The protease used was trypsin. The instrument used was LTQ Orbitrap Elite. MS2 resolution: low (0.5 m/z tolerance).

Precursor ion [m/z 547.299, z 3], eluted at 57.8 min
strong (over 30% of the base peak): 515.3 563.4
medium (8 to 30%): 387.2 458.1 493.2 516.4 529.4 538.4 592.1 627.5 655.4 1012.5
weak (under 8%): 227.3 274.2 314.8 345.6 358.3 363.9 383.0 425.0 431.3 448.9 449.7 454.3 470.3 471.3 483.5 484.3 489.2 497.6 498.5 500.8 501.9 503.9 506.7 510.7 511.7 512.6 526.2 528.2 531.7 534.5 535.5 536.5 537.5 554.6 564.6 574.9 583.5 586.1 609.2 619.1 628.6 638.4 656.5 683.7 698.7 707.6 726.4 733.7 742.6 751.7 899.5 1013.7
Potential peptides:
1. LLDQGQAGDNIGALVR (prob. 99%)
Modifications: none
Explained intensity: 62%
Peak assignments: b2 (227.3); y2 (274.2); y3 (387.2); y9++ (458.1); b4 (470.3); y10++ (493.2); y5 (515.3); y5 iso1 (516.4); b11++ (563.4); b12++ (592.1); b13++ (627.5); b6 (655.4); b6 iso1 (656.5); b7 (726.4); y7 (742.6); b10 (1012.5); b10 iso1 (1013.7)